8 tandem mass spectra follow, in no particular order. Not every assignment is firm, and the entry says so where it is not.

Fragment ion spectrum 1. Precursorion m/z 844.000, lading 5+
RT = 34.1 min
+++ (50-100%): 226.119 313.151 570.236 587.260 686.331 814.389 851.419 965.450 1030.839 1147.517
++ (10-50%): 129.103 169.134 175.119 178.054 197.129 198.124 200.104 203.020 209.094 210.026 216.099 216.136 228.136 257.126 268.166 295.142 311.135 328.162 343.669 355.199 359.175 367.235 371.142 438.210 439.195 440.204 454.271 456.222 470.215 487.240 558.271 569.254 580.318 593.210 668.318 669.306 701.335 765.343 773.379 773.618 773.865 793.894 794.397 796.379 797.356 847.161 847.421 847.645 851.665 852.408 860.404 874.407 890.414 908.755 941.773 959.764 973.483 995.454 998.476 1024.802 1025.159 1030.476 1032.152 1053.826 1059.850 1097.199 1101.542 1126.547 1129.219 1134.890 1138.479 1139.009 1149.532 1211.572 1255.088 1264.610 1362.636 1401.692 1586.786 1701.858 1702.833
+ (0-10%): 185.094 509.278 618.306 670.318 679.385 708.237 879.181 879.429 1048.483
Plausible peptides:
  QAQQMVQPQSPVAVSQSKPGC[Carbamidomethyl]YDN[Deamidated]GKHYQINQQWER: 99%
PTMs: carbamidomethylation on C21 and deamidation on N24
Intensity explained: 74%
Neutral mass: 4214.964 Da
Peak labels:
169.134 → PV-CO internal
175.119 → y_1
185.094 → SP internal
197.129 → PV internal
198.124 → QP-CO internal
200.104 → b_2
216.099 → QS internal
216.136 → SK internal
226.119 → QP internal
228.136 → VQ internal
257.126 → QQ internal
268.166 → PVA internal
295.142 → PQS-H2O internal
311.135 → b_3-NH3
313.151 → PQS internal
328.162 → b_3
355.199 → SPVA internal
359.175 → QMV internal
367.235 → PVAV internal
438.210 → b_4-H2O
439.195 → b_4-NH3
454.271 → PVAVS internal
456.222 → b_4
487.240 → y_7^2
509.278 → PQSPV internal
569.254 → b_5-H2O
570.236 → b_5-NH3
587.260 → b_5
618.306 → y_4
668.318 → b_6-H2O
669.306 → b_6-NH3
686.331 → b_6
701.335 → y_10^2
708.237 → PGC[Carbamidomethyl]YDN[Deamidated] internal
765.343 → y_18^3
793.894 → y_12^2
794.397 → y_12^2 13C
796.379 → b_7-H2O
797.356 → b_7-NH3
814.389 → b_7
851.419 → y_13^2
860.404 → y_6
908.755 → y_22^3
941.773 → y_23^3
965.450 → y_24^3
973.483 → y_7
998.476 → y_25^3
1030.839 → y_26^3
1059.850 → y_27^3
1101.542 → y_8
1126.547 → b_10
1134.890 → y_29^3
1138.479 → y_18-H2O^2
1139.009 → y_18-NH3^2
1147.517 → y_18^2
1211.572 → y_19^2
1255.088 → y_20^2
1264.610 → y_9
1362.636 → y_22^2
1401.692 → y_10
1586.786 → y_12

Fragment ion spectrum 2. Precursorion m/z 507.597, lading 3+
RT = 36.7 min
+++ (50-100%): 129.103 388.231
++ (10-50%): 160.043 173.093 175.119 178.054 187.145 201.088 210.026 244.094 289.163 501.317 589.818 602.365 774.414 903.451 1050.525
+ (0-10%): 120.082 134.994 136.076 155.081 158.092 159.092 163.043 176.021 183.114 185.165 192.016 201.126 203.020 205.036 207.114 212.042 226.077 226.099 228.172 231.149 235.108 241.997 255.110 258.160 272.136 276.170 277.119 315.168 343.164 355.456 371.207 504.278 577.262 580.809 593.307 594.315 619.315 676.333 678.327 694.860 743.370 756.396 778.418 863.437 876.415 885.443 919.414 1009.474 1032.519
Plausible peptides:
  [Carbamyl]-AEVKFEGDTLVNR: 85%
PTMs: carbamylation on the N-terminus
Intensity explained: 50%
Neutral mass: 1519.769 Da
Peak labels:
120.082 → immonium F
158.092 → y_1-NH3
175.119 → y_1
228.172 → VK internal
244.094 → b_2
272.136 → y_2-NH3
276.170 → KF internal
277.119 → FE internal
289.163 → y_2
315.168 → a_3
343.164 → b_3
371.207 → y_3-NH3
388.231 → y_3
501.317 → y_4
580.809 → y_10-H2O^2
589.818 → y_10^2
602.365 → y_5
694.860 → y_12-H2O^2
756.396 → y_7-H2O
774.414 → y_7
885.443 → y_8-H2O
903.451 → y_8
919.414 → b_8
1032.519 → y_9-H2O
1050.525 → y_9

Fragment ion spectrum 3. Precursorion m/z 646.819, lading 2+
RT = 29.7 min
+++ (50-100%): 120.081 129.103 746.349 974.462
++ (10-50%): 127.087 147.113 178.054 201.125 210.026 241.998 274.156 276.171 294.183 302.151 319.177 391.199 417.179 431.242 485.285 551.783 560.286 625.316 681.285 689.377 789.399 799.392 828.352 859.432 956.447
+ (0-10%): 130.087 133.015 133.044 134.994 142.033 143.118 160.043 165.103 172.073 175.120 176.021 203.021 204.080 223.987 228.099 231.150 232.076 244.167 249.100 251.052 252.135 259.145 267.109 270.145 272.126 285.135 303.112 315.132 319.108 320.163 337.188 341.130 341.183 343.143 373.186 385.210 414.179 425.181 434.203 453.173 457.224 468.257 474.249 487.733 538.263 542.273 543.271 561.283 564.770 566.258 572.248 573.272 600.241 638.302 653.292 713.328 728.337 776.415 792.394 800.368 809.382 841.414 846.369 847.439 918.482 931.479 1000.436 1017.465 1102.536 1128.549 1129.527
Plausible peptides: unknown
Neutral mass: 1291.623 Da

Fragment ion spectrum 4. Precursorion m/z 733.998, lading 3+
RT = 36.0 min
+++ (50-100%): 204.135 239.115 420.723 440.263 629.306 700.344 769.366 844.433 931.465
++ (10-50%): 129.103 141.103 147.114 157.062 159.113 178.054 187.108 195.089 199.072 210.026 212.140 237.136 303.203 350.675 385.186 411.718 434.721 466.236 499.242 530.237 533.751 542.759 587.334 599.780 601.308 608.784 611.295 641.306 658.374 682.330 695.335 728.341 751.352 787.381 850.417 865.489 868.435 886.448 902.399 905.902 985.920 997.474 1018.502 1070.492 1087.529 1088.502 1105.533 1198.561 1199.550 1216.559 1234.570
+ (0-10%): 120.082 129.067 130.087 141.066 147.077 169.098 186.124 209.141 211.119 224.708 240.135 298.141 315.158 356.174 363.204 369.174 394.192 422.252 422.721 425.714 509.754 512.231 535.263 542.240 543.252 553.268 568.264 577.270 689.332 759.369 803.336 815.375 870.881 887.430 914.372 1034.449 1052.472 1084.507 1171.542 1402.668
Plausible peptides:
  SHEEIEPGSQ[Deamidated]SSSGSLPWER: 40%
Neutral mass: 2198.972 Da
Peak labels:
422.721 → y_7^2
466.236 → y_8^2
509.754 → y_9^2
553.268 → y_10^2
608.784 → y_11-H2O^2
844.433 → y_7
931.465 → y_8
1018.502 → y_9
1087.529 → y_10-H2O
1088.502 → y_10-NH3
1105.533 → y_10
1216.559 → y_11-H2O
1234.570 → y_11

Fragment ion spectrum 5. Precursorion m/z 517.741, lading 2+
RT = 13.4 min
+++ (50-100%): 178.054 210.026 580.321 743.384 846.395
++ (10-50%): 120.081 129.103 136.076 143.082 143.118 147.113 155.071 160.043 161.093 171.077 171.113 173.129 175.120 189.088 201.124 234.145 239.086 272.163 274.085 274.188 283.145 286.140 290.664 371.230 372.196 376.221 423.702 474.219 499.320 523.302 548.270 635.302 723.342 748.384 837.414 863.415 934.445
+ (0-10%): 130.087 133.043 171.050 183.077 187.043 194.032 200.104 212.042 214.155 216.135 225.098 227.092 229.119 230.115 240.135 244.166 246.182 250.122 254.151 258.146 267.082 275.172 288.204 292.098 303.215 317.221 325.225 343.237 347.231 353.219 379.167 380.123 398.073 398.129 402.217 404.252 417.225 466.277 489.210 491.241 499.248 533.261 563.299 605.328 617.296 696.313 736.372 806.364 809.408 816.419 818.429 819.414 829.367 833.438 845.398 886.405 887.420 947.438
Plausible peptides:
  STCYGGYKR: 99%
PTMs: none
Intensity explained: 36%
Neutral mass: 1033.467 Da
Peak labels:
136.076 → immonium Y
161.093 → a_2
171.077 → b_2-H2O
175.120 → y_1
189.088 → b_2
274.085 → b_3-H2O
290.664 → y_5^2
292.098 → b_3
303.215 → y_2
372.196 → y_6^2
423.702 → y_7^2
466.277 → y_3
474.219 → y_8^2
523.302 → y_4
563.299 → y_5-NH3
580.321 → y_5
743.384 → y_6
829.367 → y_7-NH3
846.395 → y_7
947.438 → y_8

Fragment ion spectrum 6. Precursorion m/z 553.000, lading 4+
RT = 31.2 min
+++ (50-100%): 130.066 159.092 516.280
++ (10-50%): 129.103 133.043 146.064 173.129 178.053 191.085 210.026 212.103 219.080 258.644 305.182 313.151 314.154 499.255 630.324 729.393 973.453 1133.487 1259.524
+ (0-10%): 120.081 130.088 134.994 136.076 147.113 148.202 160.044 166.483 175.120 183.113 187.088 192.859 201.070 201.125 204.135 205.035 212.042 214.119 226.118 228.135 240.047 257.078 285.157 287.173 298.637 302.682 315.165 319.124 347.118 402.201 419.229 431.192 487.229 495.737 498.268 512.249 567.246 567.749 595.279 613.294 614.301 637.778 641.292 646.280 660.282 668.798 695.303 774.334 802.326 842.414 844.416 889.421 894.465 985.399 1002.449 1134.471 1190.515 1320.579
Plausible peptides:
  MSLNGQRGEC[Carbamidomethyl]WC[Carbamidomethyl]VNPNTGK at M+1: 99%
PTMs: carbamidomethylation on C10 and carbamidomethylation on C12
Intensity explained: 64%
Neutral mass: 2207.971 Da (M+1 peak)
Peak labels:
129.103 → y_1-H2O
130.088 → y_1-NH3
133.043 → immonium C(cam)
147.113 → y_1
159.092 → immonium W
173.129 → SL-CO internal
183.113 → SL-H2O internal
191.085 → a_2
201.070 → b_2-H2O
201.125 → SL internal
204.135 → y_2
212.103 → NP internal
214.119 → VN internal
219.080 → b_2
228.135 → LN internal
258.644 → y_5^2
285.157 → LNG internal
287.173 → y_3-H2O
305.182 → y_3
313.151 → PNT internal
314.154 → b_3-H2O
315.165 → SLN internal
319.124 → C[Carbamidomethyl]W-CO internal
347.118 → C[Carbamidomethyl]W internal
402.201 → y_4-NH3
419.229 → y_4
487.229 → b_9^2
498.268 → y_5-H2O
499.255 → y_5-NH3
516.280 → y_5
567.246 → b_10^2
567.749 → b_10^2 13C
613.294 → y_6-NH3
614.301 → y_6-NH3 13C
630.324 → y_6
660.282 → b_11^2
729.393 → y_7
844.416 → b_8
889.421 → y_8
973.453 → b_9
1133.487 → b_10

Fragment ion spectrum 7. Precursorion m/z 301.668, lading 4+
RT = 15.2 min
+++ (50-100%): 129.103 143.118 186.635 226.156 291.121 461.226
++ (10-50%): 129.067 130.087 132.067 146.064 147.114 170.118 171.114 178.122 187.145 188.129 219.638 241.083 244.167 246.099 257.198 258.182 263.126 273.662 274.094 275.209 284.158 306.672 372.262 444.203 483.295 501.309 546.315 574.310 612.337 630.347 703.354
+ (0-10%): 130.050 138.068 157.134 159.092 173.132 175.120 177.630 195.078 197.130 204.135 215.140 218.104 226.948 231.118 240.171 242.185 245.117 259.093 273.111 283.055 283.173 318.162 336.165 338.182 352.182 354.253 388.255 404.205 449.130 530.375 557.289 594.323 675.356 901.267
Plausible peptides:
  HH[Oxidation]LGLEEPKK: 40%
  H[Oxidation]HLGLEEPKK: 35%
The site of the modification is ambiguous.
Neutral mass: 1202.643 Da
Peak labels (top candidate):
129.103 → y_1-H2O
130.087 → y_1-NH3
143.118 → LG-CO internal
146.064 → b_2^2
147.114 → y_1
171.114 → LG internal
178.122 → y_3-NH3^2
186.635 → y_3^2
226.156 → PK internal
231.118 → b_4^2
241.083 → EE-H2O internal
257.198 → y_2-H2O
258.182 → y_2-NH3
259.093 → EE internal
263.126 → a_2
273.111 → b_2-H2O
275.209 → y_2
291.121 → b_2
306.672 → y_5-H2O^2
352.182 → b_6^2
354.253 → y_3-H2O
372.262 → y_3
404.205 → b_3
461.226 → b_4
483.295 → y_4-H2O
501.309 → y_4
546.315 → a_5
574.310 → b_5
612.337 → y_5-H2O
630.347 → y_5
675.356 → a_6
703.354 → b_6

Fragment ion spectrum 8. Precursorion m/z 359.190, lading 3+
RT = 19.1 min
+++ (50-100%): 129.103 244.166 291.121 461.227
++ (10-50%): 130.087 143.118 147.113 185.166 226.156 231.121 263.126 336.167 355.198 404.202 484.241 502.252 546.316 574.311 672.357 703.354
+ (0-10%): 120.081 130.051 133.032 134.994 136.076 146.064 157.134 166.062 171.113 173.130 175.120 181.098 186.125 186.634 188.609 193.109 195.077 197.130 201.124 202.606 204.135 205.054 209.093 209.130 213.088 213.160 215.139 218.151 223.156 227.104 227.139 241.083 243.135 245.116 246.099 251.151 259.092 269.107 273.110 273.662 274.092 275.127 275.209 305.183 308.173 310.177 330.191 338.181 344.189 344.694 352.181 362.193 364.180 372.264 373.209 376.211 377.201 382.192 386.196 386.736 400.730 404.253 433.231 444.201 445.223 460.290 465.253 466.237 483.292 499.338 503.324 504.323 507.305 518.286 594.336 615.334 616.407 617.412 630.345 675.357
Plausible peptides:
  HH[Oxidation]LGLEEPK: 45%
  H[Oxidation]HLGLEEPK: 30%
The site of the modification is ambiguous.
Neutral mass: 1074.548 Da
Peak labels (top candidate):
129.103 → y_1-H2O
130.087 → y_1-NH3
143.118 → LG-CO internal
146.064 → b_2^2
147.113 → y_1
171.113 → LG internal
202.606 → b_3^2
209.093 → EP-H2O internal
215.139 → LE-CO internal
226.156 → y_2-H2O
227.104 → EP internal
227.139 → y_2-NH3
241.083 → EE-H2O internal
243.135 → LE internal
244.166 → y_2
259.092 → EE internal
263.126 → a_2
273.110 → b_2-H2O
291.121 → b_2
308.173 → y_5^2
352.181 → b_6^2
355.198 → y_3-H2O
373.209 → y_3
376.211 → a_3
386.196 → b_3-H2O
404.202 → b_3
433.231 → a_4
461.227 → b_4
484.241 → y_4-H2O
502.252 → y_4
546.316 → a_5
574.311 → b_5
615.334 → y_5
672.357 → y_6
675.357 → a_6
703.354 → b_6

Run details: Taxon: Homo sapiens. Experimental condition: material: conditioned medium; extract: GFP-trap immunoprecipitation after DTBP cross-linking. Cleaved with trypsin. MS instrument: Q Exactive HF | fragmentation: HCD.